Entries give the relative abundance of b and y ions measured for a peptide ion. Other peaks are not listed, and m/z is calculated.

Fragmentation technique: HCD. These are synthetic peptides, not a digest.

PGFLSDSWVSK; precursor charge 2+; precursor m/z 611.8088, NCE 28
147.113; 9% = y(1)
155.081; 50% = b(2)
234.145; 35% = y(2)
302.150; 73% = b(3)
333.213; 10% = y(3)
415.234; 25% = b(4)
502.266; 8% = b(5)
519.293; 4% = y(4)
534.772; 4% = y(9)^2+
606.325; 25% = y(5)
617.293; 15% = b(6)
704.325; 4% = b(7)
721.352; 19% = y(6)
808.384; 100% = y(7)
890.404; 6% = b(8)
921.468; 56% = y(8)
989.473; 10% = b(9)
1068.536; 35% = y(9)
1076.505; 3% = b(10)
1125.557; 55% = y(10)

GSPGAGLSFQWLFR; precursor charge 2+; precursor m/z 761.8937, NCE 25
175.119; 1% = y(1)
322.187; 3% = y(2)
370.172; 5% = b(5)
427.194; 1% = b(6)
435.271; 2% = y(3)
540.278; 4% = b(7)
621.351; 3% = y(4)
627.310; 1% = b(8)
689.867; 100% = y(12)^2+
733.383; 1% = y(13)^2+
749.409; 3% = y(5)
896.478; 4% = y(6)
983.510; 12% = y(7)
1096.594; 3% = y(8)
1153.615; 11% = y(9)
1224.652; 2% = y(10)
1281.674; 2% = y(11)

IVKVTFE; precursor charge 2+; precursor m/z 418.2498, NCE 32
148.060; 55% = y(1)
213.160; 17% = b(2)
271.189; 1% = b(5)^2+
295.129; 32% = y(2)
341.255; 2% = b(3)
396.177; 16% = y(3)
440.323; 7% = b(4)
495.245; 8% = y(4)
541.371; 10% = b(5)
623.340; 100% = y(5)
688.439; 4% = b(6)
722.408; 57% = y(6)

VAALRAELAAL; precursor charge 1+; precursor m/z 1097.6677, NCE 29
171.113; 4% = b(2)
242.150; 20% = b(3)
355.234; 13% = b(4)
511.335; 67% = b(5)
582.372; 14% = b(6)
711.415; 100% = b(7)
743.441; 10% = y(7)
824.499; 25% = b(8)
856.525; 7% = y(8)
895.536; 41% = b(9)
927.562; 7% = y(9)
966.573; 67% = b(10)

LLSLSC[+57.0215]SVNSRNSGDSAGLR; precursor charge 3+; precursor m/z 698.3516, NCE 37
175.119; 30% = y(1)
227.175; 23% = b(2)
314.207; 18% = b(3)
503.294; 40% = y(5)
609.319; 6% = b(11)^2+
617.300; 7% = y(12)^2+
666.834; 6% = y(13)^2+
675.342; 9% = y(7)
710.350; 23% = y(14)^2+
762.374; 10% = y(8)
790.366; 22% = y(15)^2+
833.882; 81% = y(16)^2+
876.417; 6% = y(9)
890.424; 36% = y(17)^2+
933.940; 100% = y(18)^2+
990.482; 15% = y(19)^2+

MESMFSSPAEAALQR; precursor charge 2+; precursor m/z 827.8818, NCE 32
175.119; 19% = y(1)
261.090; 33% = b(2)
303.178; 9% = y(2)
348.122; 49% = b(3)
416.262; 8% = y(3)
479.163; 4% = b(4)
487.299; 7% = y(4)
558.336; 19% = y(5)
626.231; 3% = b(5)
687.378; 8% = y(6)
758.416; 4% = y(7)
855.468; 100% = y(8)
942.500; 54% = y(9)
1029.532; 84% = y(10)
1176.601; 57% = y(11)
1307.641; 7% = y(12)
1394.673; 23% = y(13)

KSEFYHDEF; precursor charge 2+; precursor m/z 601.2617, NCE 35
166.086; 42% = y(1)
216.134; 15% = b(2)
295.129; 4% = y(2)
328.158; 6% = b(5)^2+
345.177; 8% = b(3)
396.687; 26% = b(6)^2+
454.201; 100% = b(7)^2+
492.245; 6% = b(4)
518.722; 45% = b(8)^2+
547.215; 83% = y(4)
655.309; 23% = b(5)
710.278; 17% = y(5)
792.367; 15% = b(6)
857.346; 11% = y(6)
907.394; 11% = b(7)
986.389; 8% = y(7)
1036.437; 2% = b(8)
1073.421; 28% = y(8)

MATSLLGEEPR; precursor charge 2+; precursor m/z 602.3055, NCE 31
175.119; 6% = y(1)
203.085; 22% = b(2)
272.172; 30% = y(2)
304.133; 12% = b(3)
391.165; 1% = b(4)
401.214; 9% = y(3)
504.249; 6% = b(5)
530.257; 9% = y(4)
587.278; 100% = y(5)
617.333; 1% = b(6)
700.362; 91% = y(6)
813.446; 30% = y(7)
900.479; 38% = y(8)
1001.526; 40% = y(9)
1072.563; 14% = y(10)

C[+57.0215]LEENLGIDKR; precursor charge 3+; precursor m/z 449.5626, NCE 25
152.111; 6% = y(2)^2+
175.119; 13% = y(1)
266.166; 4% = y(4)^2+
274.122; 15% = b(2)
294.677; 8% = y(5)^2+
303.214; 27% = y(2)
351.219; 6% = y(6)^2+
403.165; 4% = b(3)
408.240; 11% = y(7)^2+
418.241; 13% = y(3)
472.762; 20% = y(8)^2+
531.325; 8% = y(4)
532.207; 4% = b(4)
537.283; 100% = y(9)^2+
588.346; 44% = y(5)
593.825; 26% = y(10)^2+
646.250; 18% = b(5)
701.430; 5% = y(6)
815.473; 3% = y(7)
816.356; 2% = b(7)